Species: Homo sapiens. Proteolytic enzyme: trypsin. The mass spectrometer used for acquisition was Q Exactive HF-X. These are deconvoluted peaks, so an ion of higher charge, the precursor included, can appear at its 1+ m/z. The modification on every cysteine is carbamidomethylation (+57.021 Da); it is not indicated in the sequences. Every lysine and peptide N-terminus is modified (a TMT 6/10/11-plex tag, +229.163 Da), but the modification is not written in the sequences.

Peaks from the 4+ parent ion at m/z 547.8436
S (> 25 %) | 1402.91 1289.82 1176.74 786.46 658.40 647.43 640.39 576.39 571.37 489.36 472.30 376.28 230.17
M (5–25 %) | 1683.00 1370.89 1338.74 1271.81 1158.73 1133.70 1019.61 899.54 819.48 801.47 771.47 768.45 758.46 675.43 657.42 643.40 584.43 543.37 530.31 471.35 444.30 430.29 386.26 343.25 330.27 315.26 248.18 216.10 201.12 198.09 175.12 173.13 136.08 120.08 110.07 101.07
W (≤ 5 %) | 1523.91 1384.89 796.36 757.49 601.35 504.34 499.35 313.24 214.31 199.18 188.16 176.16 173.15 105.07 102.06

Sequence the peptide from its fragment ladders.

Precursor record: m/z 547.8436 | charge 4+ | neutral mass 2187.345 Da.

Take water plus a proton (19.018) as the start and read the y series from the C-terminus:
y1 376.28: +357.26 = K(+229.16)
y2 489.36: +113.08 = L/I
y3 576.39: +87.03 = S
y4 647.43: +71.04 = A
y6 819.48: +172.05 = a gap (could be D + G, in either order)
y7 1176.74: +357.26 = K(+229.16)
y8 1289.82: +113.08 = L/I
y9 1402.91: +113.09 = L/I
MH+ minus the last y ion: 785.44 = residues not identified by this step

b ladder as read from the N-terminus, with a proton (1.007) as the base:
b1 343.25: +342.24 = L/I with the terminal +229.16
b2 472.30: +129.05 = E
b3 571.37: +99.07 = V
b4 658.40: +87.03 = S
b5 786.46: +128.06 = Q
b6 899.54: +113.08 = L/I

So far the sequence reads LEVSQLLK[gap 172.05]ASLK, with masses in place of the unread parts. L = Leu or Ile.

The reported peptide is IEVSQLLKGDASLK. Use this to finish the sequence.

172.05 Da is GD, whose residues add up to 172.048.
The peptide's calculated mass is 2187.345 Da.

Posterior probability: 99%
Peak annotations:
  376.28 y1
  489.36 y2
  576.39 y3
  647.43 y4
  819.48 y6
  1176.74 y7
  1289.82 y8
  1402.91 y9
  343.25 b1
  472.30 b2
  571.37 b3
  658.40 b4
  786.46 b5
  899.54 b6
  771.47 b10(2+)
  471.35 y2-18
  801.47 y6-18
  1158.73 y7-18
  1271.81 y8-18
  1384.89 y9-18
  640.39 b4-18
  768.45 b5-18
  315.26 a1
  444.30 a2
  543.37 a3
  758.46 a5
  173.13 internal SL-28
  198.09 internal SQ-18
  201.12 internal SL
  216.10 internal SQ
  530.31 internal KGD
  584.43 internal LLK
  601.35 internal KGDA
  643.40 internal LKGD
  101.07 immonium Q
  102.06 immonium E
  230.17 intact tag